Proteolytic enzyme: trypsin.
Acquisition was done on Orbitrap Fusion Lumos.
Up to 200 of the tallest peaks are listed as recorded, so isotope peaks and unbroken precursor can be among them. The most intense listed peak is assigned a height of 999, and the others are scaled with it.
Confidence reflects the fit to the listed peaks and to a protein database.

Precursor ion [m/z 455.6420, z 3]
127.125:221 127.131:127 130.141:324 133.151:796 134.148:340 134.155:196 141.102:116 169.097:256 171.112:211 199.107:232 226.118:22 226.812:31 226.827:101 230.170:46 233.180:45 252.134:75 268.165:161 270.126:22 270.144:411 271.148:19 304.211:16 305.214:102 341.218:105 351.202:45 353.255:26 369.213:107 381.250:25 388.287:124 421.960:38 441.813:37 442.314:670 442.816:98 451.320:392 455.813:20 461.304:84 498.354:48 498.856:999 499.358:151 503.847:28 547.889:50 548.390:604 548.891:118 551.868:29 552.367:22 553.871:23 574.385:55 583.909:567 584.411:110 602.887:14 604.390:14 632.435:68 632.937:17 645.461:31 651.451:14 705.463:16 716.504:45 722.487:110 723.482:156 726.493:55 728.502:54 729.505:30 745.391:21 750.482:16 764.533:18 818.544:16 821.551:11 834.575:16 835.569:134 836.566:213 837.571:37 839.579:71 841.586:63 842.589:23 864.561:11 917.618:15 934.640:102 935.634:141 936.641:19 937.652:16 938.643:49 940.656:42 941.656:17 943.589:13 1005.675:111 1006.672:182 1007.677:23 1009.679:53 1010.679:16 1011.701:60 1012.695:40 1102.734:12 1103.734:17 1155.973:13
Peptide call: TPAVIK(tmtpro)K(tmtpro) (99%)
Calculated monoisotopic mass: 1363.9048 Da
Error: -0.5 ppm
Share of listed intensity explained: 73%
Cleavages seen: 6 of 6
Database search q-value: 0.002
Neutral mass: 1363.904 Da
Residues the ladder does not order: none
Matched peaks: 127.125: reporter | 127.131: reporter | 130.141: reporter | 133.151: reporter | 134.148: reporter | 134.155: reporter | 141.102: int. PA-CO | 169.097: int. PA | 171.112: a2 | 199.107: b2 | 252.134: b3-H2O | 268.165: int. PAV | 270.144: b3 | 271.148: b3 isotope | 305.214: cleaved tag | 341.218: a4 | 351.202: b4-H2O | 369.213: b4 | 381.250: int. PAVI | 421.960: y6+++ | 442.314: y2++ | 442.816: y2++ isotope | 451.320: y1 | 498.856: y3++ | 499.358: y3++ isotope | 548.390: y4++ | 548.891: y4++ isotope | 583.909: y5++ | 584.411: y5++ isotope | 632.435: y6++ | 632.937: y6++ isotope | 645.461: int. VIK(tmtpro)